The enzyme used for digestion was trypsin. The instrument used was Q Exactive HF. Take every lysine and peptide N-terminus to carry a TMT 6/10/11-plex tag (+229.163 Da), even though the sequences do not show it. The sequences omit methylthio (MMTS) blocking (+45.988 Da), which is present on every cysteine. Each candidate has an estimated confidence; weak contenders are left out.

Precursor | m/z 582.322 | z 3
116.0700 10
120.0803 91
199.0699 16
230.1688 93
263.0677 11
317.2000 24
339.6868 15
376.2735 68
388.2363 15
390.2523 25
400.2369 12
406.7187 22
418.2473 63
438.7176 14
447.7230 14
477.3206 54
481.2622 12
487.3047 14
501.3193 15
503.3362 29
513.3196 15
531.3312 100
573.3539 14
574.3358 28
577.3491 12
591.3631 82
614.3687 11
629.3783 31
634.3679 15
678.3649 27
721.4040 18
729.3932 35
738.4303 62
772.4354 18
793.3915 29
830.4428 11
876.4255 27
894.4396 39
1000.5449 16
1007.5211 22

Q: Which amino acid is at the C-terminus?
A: Residue: lysine (K).

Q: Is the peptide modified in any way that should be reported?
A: Yes. Present: oxidation on M4.

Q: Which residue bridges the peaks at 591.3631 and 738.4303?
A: Between the peaks lies a gap of 147.0672, matching phenylalanine (F), for which the residue mass is 147.0684.

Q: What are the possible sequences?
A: STLM(ox)DTLFNTK
Certainty: 99%
Other possibilities: -

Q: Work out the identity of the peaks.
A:
imm. F 120.0803
intact tag 230.1688
M(ox)D internal 263.0677
b1+ 317.2000
y1+ 376.2735
a2+ 390.2523
b2-H2O+ 400.2369
b2+ 418.2473
y2+ 477.3206
a3+ 503.3362
b3-H2O+ 513.3196
b3+ 531.3312
y3-H2O+ 573.3539
y3-NH3+ 574.3358
y3+ 591.3631
b4-CH4SO+ 614.3687
b4+ 678.3649
y4-NH3+ 721.4040
b5-CH4SO+ 729.3932
y4+ 738.4303
b5+ 793.3915
b6-CH4SO+ 830.4428
b6-H2O+ 876.4255
b6+ 894.4396
b7+ 1007.5211

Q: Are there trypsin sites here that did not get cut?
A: The peptide contains none.

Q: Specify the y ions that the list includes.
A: y1, y2, y3 and y4.

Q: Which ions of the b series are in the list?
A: b1, b2, b3, b4, b5, b6 and b7.

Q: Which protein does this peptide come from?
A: Septin-6 (Septin6, Q9R1T4, Mus musculus), residues 56 to 66 (not unique: other genes encoding it, 4).